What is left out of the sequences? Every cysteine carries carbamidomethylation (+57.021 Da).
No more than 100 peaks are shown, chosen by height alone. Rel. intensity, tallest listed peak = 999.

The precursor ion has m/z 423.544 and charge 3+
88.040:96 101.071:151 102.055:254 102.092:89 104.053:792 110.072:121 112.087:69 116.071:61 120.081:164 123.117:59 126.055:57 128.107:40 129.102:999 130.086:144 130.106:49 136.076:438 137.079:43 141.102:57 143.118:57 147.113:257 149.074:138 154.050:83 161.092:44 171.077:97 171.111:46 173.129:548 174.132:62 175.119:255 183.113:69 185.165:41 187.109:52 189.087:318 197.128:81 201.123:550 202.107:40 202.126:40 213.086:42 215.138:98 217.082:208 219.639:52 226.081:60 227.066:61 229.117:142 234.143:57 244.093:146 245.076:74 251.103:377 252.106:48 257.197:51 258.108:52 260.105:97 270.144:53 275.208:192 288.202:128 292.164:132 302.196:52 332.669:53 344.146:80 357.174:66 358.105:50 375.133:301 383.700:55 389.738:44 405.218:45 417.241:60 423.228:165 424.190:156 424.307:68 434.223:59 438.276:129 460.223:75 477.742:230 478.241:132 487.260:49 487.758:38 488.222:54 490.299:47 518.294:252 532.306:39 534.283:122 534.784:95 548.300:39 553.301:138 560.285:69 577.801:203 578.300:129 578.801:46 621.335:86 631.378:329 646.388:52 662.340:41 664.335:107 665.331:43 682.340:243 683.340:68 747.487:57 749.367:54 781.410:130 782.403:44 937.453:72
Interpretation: MQDLVEDYKK, 99%
Monoisotopic mass: 1267.6118 Da; Share of listed intensity explained: 40%; Bond coverage: 8 of 9; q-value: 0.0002; From protein: Keratin, type II cytoskeletal 2 epidermal (KRT2, P35908); Protein positions: 257-266; Species: Homo sapiens
Annotation: 88.040 is Imm-D | 101.071 is Imm-Q | 102.055 is Imm-E | 104.053 is Imm-M | 129.102 is y1-H2O+ | 130.086 is y1-NH3+ | 130.106 is y1-H2O+ M+1 | 136.076 is Imm-Y | 137.079 is Imm-Y M+1 | 147.113 is y1+ | 219.639 is y3++ | 257.197 is y2-H2O+ | 260.105 is b2+ | 275.208 is y2+ | 332.669 is y5-H2O++ | 344.146 is VED internal | 357.174 is QDL internal | 358.105 is b3-NH3+ | 375.133 is b3+ | 438.276 is y3+ | 460.223 is a4+ | 488.222 is b4+ | 553.301 is y4+ | 560.285 is y9-H2O++ | 664.335 is y5-H2O+ | 682.340 is y5+ | 683.340 is y5+ M+1 | 781.410 is y6+

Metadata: Enzymatic digestion was performed using trypsin. The mass spectrometer used was Q Exactive HF, with HCD as the fragmentation method.